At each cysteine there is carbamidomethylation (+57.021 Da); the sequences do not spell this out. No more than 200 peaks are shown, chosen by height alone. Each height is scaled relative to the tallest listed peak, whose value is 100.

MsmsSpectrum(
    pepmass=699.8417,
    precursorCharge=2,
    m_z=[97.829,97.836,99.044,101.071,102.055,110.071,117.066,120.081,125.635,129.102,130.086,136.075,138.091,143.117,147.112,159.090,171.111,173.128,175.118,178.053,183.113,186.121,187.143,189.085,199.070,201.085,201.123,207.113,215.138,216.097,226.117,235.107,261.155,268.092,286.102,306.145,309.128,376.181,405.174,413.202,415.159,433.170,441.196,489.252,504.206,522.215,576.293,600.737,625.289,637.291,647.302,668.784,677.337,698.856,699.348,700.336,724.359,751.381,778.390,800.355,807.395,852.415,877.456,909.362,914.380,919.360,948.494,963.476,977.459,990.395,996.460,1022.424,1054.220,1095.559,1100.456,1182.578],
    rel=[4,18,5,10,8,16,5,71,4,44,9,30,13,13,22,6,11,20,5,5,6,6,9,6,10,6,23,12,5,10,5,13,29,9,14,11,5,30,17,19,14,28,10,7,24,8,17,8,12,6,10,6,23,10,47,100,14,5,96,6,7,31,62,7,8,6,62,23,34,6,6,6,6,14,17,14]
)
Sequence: ESSFAVTTSIDNK (confidence 99%)
Modifications: none
Calculated mass: 1397.6674 Da
Intensity explained: 53%
Cleavages seen: 10 of 12
Protein match: OmpA/MotB domain protein (Fjoh_3950, A5FCV5)
Protein positions: 495-507
Precursor neutral mass: 1397.669 Da
Marked peaks: a(1) = 102.055 | immonium F = 120.081 | y(1)-H2O = 129.102 | y(1)-NH3 = 130.086 | AV-CO internal = 143.117 | y(1) = 147.112 | AV internal = 171.111 | VT-CO internal = 173.128 | VT-H2O internal = 183.113 | a(2) = 189.085 | b(2)-H2O = 199.070 | VT internal = 201.123 | SF-CO internal = 207.113 | SF internal = 235.107 | y(2) = 261.155 | b(3)-H2O = 286.102 | SFA internal = 306.145 | y(3) = 376.181 | b(4)-H2O = 433.170 | b(5)-H2O = 504.206 | b(5) = 522.215 | y(5) = 576.293 | y(6) = 677.337 | y(7) = 778.390 | y(8) = 877.456 | y(9) = 948.494 | y(10) = 1095.559 | y(11) = 1182.578

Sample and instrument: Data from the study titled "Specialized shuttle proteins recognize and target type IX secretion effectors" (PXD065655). organism=Flavobacterium johnsoniae. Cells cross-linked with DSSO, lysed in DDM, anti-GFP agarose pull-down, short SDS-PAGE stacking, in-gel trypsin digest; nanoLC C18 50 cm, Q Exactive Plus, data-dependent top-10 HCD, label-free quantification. Sample conditions: strain: CJ1827 (streptomycin-resistant derivative of ATCC 17061); material: cell lysate; medium: Casitone Yeast Extract (CYE); extract: anti-GFP co-immunoprecipitation after DSSO cross-linking. Proteolytic enzyme: trypsin. Instrument for these spectra: Q Exactive Plus. Note that fragments of known charge are reported as if singly charged.